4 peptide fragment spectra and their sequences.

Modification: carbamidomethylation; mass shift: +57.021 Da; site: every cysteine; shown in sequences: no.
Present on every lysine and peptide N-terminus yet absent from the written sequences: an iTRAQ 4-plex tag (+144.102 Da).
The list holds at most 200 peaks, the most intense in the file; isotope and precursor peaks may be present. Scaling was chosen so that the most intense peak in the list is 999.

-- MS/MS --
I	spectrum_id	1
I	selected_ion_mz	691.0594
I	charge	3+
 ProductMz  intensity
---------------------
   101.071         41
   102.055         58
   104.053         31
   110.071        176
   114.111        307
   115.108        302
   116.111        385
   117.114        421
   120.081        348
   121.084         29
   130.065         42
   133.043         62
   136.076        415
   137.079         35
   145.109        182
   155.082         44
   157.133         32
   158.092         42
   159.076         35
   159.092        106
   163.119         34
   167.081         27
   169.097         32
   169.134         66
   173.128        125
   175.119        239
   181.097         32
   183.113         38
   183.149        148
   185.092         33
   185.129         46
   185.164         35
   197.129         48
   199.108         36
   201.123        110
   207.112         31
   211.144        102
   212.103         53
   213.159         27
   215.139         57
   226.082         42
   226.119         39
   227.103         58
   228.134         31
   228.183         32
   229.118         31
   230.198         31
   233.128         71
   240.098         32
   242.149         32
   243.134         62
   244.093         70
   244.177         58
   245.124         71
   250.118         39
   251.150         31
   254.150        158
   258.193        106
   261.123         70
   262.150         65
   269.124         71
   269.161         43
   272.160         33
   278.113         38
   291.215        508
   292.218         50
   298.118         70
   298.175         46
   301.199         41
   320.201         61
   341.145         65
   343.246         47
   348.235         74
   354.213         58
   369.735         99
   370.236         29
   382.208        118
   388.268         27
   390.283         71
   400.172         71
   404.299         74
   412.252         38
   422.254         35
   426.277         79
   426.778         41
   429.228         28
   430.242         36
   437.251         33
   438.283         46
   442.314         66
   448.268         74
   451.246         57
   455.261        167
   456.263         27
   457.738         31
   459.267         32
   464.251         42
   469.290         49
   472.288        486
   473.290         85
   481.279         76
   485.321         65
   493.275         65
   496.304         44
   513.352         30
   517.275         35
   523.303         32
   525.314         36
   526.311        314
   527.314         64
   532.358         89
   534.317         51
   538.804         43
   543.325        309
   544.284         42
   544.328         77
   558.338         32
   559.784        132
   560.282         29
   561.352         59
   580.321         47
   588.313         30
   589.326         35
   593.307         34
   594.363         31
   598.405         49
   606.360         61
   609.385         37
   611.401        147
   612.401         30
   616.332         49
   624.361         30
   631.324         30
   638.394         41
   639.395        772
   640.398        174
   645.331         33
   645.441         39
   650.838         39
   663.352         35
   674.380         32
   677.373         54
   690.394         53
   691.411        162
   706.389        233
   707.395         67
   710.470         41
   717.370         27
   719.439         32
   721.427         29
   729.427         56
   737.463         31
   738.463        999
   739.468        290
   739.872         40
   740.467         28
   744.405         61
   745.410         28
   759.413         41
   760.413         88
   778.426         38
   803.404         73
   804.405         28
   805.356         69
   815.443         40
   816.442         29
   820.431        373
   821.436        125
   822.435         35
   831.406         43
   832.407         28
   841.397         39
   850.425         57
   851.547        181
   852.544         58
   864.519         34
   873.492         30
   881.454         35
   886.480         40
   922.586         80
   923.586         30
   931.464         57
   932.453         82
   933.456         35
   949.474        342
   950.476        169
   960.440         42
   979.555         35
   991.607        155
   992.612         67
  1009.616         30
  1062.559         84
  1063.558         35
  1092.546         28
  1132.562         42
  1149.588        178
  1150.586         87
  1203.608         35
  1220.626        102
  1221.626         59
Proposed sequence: LPNGLVIASLENYAPLSR [0.99]
Backbone bonds with an ion: 15 of 17; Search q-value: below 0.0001; Protein's organism: Mus musculus; Residues whose order the peaks leave open: P2-N3, P15-L16
Peaks accounted for:
Imm-E	102.055
tag reporter	114.111
tag reporter	115.108
tag reporter	116.111
tag reporter	117.114
Imm-Y	136.076
Imm-Y iso1	137.079
whole tag	145.109
internal IA-28	157.133
y1-17	158.092
internal AS	159.076
internal AP	169.097
internal SL-28	173.128
y1	175.119
internal SL-18	183.113
internal PL-28	183.149
internal IA	185.129
internal LV-28	185.164
internal SL	201.123
internal PL	211.144
internal PN	212.103
internal LV	213.159
internal LE-28	215.139
internal EN-18	226.082
y4-17(2+)	228.134
a1	230.198
internal LE	243.134
internal EN	244.093
y2-17	245.124
internal NY-28	250.118
internal IAS-18	254.150
b1	258.193
y2	262.150
internal PNG	269.124
internal IAS	272.160
internal NY	278.113
internal PLS	298.175
internal PNGL	382.208
y4-17	455.261
y4-17 iso1	456.263
b3	469.290
y4	472.288
y4 iso1	473.290
internal PNGLV	481.279
y5-18	525.314
b4	526.311
b4 iso1	527.314
y5	543.325
y5 iso1	544.328
internal PNGLVI	594.363
a5	611.401
a5 iso1	612.401
b5	639.395
b5 iso1	640.398
y6	706.389
y6 iso1	707.395
a6	710.470
b6	738.463
b6 iso1	739.468
b6 iso2	740.467
y7-17	803.404
y7-17 iso1	804.405
y7	820.431
y7 iso1	821.436
y7 iso2	822.435
b7	851.547
b7 iso1	852.544
b8	922.586
b8 iso1	923.586
y8-18	931.464
y8-17	932.453
y8-17 iso1	933.456
y8	949.474
y8 iso1	950.476
b9-18	991.607
b9-18 iso1	992.612
b9	1009.616
y9	1062.559
y9 iso1	1063.558
y10-17	1132.562
y10	1149.588
y10 iso1	1150.586
y11-17	1203.608
y11	1220.626
y11 iso1	1221.626

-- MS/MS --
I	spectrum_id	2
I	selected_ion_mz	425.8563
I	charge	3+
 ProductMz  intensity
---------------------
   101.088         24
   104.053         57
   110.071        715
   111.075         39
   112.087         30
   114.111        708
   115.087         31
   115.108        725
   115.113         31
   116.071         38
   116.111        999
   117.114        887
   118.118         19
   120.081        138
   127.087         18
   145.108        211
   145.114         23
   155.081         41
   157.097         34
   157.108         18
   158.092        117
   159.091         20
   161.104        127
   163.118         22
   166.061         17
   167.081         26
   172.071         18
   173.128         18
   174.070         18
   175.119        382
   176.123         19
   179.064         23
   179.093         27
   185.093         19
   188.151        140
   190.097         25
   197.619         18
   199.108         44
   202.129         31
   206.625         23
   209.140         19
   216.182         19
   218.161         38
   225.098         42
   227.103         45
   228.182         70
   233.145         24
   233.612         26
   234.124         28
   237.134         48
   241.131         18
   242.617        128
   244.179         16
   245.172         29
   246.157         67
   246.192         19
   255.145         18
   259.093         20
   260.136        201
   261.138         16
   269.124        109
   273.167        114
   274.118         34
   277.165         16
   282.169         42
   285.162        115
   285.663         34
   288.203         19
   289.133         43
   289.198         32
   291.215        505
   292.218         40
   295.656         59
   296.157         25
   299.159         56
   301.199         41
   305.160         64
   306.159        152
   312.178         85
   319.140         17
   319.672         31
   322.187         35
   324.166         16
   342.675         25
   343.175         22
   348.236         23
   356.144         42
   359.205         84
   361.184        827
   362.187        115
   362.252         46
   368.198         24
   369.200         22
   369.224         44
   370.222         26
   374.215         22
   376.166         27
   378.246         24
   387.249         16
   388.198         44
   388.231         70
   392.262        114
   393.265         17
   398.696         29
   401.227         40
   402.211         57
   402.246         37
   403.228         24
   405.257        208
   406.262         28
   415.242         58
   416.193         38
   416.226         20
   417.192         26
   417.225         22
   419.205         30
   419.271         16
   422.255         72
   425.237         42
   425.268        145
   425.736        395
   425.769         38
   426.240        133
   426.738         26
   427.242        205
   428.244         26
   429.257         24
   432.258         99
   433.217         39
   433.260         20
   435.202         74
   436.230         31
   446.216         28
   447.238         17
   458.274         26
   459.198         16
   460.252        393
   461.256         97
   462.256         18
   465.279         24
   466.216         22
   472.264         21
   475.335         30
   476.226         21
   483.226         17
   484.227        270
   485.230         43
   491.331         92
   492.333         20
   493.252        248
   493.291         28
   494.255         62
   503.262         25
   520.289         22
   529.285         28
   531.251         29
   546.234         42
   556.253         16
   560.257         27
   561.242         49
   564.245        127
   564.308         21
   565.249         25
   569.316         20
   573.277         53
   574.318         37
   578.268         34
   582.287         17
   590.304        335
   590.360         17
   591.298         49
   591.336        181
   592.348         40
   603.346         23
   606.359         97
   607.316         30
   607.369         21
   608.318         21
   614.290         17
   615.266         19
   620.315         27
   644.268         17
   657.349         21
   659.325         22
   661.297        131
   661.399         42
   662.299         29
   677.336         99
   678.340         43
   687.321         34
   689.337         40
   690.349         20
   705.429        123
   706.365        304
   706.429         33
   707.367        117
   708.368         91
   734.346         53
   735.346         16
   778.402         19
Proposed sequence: HSDMPEEMR [0.99]
Backbone bonds with an ion: 7 of 8; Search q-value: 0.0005; Protein's organism: Mus musculus; Residues whose order the peaks leave open: S2-D3
Peaks accounted for:
Imm-M	104.053
Imm-H	110.071
Imm-H iso1	111.075
Imm-R-17	112.087
tag reporter	114.111
tag reporter	115.108
tag reporter	115.113
tag reporter	116.111
tag reporter	117.114
tag reporter iso1	118.118
whole tag	145.108
y1-18	157.108
y1-17	158.092
y1	175.119
y1 iso1	176.123
b3-18(2+)	233.612
b3(2+)	242.617
b1	282.169
y2-17	289.133
y2	306.159
internal PEE	356.144
y3-18	417.192
y3	435.202
b3-18	466.216
b3	484.227
b3 iso1	485.230
y4-18	546.234
y4	564.245
y4 iso1	565.249
b4	615.266
y5-17	644.268
y5	661.297
y5 iso1	662.299

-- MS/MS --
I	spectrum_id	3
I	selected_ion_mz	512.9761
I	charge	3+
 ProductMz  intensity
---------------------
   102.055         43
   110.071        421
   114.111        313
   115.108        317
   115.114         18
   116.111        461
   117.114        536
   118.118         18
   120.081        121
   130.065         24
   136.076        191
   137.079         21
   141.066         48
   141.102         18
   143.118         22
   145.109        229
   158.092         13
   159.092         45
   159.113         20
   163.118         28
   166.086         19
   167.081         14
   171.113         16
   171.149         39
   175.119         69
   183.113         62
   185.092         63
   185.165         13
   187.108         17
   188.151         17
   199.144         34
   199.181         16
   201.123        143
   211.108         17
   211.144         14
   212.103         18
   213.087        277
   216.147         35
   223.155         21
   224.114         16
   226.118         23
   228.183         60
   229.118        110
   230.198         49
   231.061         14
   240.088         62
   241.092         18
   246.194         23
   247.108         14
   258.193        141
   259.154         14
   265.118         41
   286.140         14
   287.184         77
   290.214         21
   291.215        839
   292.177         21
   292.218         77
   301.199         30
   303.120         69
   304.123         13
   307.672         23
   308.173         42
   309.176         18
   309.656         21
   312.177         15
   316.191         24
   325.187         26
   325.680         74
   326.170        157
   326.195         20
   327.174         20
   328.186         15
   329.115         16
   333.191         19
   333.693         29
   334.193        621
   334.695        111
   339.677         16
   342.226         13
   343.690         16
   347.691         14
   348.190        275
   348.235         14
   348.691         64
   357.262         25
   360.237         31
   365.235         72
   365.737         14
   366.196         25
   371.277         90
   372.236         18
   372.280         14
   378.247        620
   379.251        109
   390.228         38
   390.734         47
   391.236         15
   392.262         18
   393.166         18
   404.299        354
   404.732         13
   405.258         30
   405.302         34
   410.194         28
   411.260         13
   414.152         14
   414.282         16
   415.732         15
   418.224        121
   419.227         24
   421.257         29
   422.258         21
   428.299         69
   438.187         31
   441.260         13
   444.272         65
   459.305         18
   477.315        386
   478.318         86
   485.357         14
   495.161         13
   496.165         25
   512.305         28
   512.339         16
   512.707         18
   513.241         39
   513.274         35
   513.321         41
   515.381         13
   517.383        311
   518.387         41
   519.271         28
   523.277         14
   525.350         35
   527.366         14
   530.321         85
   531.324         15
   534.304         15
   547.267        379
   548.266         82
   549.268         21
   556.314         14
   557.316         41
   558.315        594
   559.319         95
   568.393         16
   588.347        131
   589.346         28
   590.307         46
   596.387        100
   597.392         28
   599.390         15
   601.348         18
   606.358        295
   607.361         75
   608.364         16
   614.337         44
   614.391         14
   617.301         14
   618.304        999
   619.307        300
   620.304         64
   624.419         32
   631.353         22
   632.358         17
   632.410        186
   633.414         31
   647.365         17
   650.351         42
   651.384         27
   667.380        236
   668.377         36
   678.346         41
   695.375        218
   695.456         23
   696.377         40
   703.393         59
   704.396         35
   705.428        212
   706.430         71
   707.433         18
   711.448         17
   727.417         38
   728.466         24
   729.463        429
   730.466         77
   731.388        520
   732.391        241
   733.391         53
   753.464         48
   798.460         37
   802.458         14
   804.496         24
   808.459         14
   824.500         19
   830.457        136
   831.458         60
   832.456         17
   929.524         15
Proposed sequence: IWNHLPDIIK [0.99]
Backbone bonds with an ion: 9 of 9; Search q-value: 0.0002; Protein's organism: Mus musculus; Residues whose order the peaks leave open: none
Peaks accounted for:
Imm-H	110.071
tag reporter	114.111
tag reporter	115.108
tag reporter	115.114
tag reporter	116.111
tag reporter	117.114
tag reporter iso1	118.118
whole tag	145.109
Imm-W	159.092
a1	230.198
b1	258.193
y1	291.215
y1 iso1	292.218
internal LPD	326.170
internal LPD iso1	327.174
b4-17(2+)	339.677
b4(2+)	348.190
b4(2+) iso1	348.691
y5(2+)	365.235
y5(2+) iso1	365.737
y2	404.299
b5(2+)	404.732
y2 iso1	405.302
internal WNH	438.187
b2	444.272
y3	517.383
y3 iso1	518.387
a3	530.321
a3 iso1	531.324
b3	558.315
b3 iso1	559.319
y4	632.410
y4 iso1	633.414
a4	667.380
a4 iso1	668.377
b4-17	678.346
b4	695.375
b4 iso1	696.377
y5-18	711.448
y5	729.463
y5 iso1	730.466
b5	808.459

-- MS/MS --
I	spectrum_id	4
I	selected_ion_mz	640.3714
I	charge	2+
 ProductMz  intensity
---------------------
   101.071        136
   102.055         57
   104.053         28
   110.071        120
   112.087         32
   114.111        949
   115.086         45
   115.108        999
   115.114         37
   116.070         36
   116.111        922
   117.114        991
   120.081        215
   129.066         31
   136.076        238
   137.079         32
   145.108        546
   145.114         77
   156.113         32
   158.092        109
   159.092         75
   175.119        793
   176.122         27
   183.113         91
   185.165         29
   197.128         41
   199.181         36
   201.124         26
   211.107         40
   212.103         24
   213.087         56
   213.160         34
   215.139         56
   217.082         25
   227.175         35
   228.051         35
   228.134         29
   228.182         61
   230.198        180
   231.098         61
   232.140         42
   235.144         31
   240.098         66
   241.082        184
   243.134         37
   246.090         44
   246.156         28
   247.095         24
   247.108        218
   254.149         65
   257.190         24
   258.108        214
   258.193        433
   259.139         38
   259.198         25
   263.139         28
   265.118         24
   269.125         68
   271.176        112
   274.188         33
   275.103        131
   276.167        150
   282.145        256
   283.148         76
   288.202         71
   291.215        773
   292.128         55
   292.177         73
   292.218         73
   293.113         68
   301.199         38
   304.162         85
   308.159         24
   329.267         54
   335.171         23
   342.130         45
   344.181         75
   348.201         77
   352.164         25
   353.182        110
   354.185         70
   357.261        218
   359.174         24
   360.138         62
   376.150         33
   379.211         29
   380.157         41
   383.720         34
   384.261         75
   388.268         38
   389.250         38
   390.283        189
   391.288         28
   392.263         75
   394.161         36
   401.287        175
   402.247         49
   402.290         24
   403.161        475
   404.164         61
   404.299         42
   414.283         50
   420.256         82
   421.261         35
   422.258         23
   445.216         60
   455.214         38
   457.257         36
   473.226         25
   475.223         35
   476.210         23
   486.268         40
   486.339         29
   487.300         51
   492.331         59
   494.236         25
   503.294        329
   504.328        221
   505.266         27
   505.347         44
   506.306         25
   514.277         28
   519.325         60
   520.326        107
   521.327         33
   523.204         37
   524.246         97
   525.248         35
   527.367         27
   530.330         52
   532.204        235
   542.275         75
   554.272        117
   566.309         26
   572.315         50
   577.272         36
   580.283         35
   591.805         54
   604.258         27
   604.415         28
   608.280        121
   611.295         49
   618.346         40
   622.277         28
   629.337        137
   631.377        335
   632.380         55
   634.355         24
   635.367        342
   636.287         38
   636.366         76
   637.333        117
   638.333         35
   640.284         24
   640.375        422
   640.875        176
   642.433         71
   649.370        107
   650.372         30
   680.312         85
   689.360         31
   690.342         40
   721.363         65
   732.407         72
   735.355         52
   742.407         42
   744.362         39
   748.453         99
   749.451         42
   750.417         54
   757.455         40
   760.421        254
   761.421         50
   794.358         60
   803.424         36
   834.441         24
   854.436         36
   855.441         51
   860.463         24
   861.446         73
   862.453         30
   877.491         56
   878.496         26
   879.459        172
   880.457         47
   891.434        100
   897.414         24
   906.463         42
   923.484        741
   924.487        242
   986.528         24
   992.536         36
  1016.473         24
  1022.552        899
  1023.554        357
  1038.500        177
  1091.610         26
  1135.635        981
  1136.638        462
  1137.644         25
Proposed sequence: LVYETELLR [0.99]
Backbone bonds with an ion: 8 of 8; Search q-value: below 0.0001; Protein's organism: Mus musculus; Residues whose order the peaks leave open: none
Peaks accounted for:
Imm-E	102.055
Imm-R-17	112.087
tag reporter	114.111
tag reporter	115.108
tag reporter	115.114
tag reporter	116.111
tag reporter	117.114
Imm-Y	136.076
Imm-Y iso1	137.079
whole tag	145.108
y1-17	158.092
y1	175.119
y1 iso1	176.122
a1	230.198
b1	258.193
b1 iso1	259.198
y2-17	271.176
y2	288.202
a2	329.267
internal ETE-18	342.130
internal TEL	344.181
b2	357.261
internal ETE	360.138
internal YET-18	376.150
y3-17	384.261
internal YET	394.161
y3	401.287
y3 iso1	402.290
internal ETEL	473.226
a3	492.331
b3	520.326
b3 iso1	521.327
internal YETE	523.204
y4	530.330
y5	631.377
y5 iso1	632.380
precursor(2+)	640.375
precursor(2+) iso1	640.875
b4	649.370
b4 iso1	650.372
b5-18	732.407
y6-18	742.407
b5	750.417
y6	760.421
y6 iso1	761.421
b6-18	861.446
b6-18 iso1	862.453
b6	879.459
b6 iso1	880.457
y7-17	906.463
y7	923.484
y7 iso1	924.487
b7	992.536
y8	1022.552
y8 iso1	1023.554

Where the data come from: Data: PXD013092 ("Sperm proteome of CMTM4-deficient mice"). Material from Mus musculus was analysed. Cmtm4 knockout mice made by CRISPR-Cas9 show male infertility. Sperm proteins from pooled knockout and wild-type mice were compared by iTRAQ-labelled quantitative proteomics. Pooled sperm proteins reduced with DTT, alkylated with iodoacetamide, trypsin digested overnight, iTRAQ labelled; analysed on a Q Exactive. Experimental condition: material: sperm; itraq mix: Cmtm4 knockout and wild type. Protein cleavage by trypsin. Measurements were performed with Q Exactive as the instrument.